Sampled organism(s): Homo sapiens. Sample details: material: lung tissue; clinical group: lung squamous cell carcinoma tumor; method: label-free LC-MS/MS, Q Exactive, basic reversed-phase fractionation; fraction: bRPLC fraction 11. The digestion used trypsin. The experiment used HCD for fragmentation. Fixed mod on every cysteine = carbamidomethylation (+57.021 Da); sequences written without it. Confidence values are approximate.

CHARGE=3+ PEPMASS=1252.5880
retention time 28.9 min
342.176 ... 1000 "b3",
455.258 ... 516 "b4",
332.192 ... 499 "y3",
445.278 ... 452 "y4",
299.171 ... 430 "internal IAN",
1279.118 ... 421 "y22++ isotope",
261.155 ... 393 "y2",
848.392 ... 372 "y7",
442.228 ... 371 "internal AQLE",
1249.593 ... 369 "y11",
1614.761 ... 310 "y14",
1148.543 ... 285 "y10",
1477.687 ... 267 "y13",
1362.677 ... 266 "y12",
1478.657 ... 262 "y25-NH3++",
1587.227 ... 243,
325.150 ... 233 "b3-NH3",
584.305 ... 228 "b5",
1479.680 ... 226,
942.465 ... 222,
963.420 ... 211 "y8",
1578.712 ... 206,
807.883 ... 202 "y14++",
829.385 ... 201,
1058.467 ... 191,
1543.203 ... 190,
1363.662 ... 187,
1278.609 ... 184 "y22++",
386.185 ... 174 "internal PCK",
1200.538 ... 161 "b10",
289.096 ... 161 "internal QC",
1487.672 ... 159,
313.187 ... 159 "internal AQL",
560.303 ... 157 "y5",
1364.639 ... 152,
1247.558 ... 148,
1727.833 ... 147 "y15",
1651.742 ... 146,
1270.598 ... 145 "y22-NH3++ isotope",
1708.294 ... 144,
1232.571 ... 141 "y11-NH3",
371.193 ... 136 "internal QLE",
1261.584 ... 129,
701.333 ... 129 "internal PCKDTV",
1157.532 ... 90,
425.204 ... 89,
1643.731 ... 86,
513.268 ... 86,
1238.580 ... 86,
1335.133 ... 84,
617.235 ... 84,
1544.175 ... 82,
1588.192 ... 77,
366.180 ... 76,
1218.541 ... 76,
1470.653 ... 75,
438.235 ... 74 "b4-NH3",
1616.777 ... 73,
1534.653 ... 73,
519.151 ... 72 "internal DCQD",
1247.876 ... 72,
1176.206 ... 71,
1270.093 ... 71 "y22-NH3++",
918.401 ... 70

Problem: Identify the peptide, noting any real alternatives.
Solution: (carb)-VAQLEAQCQEPCKDTVQIHDITGKDCQDIANK
ID confidence: confident

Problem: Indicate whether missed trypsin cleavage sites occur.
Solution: It contains 2, located after K13 and K24.

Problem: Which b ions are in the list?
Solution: b3, b4, b5 and b10.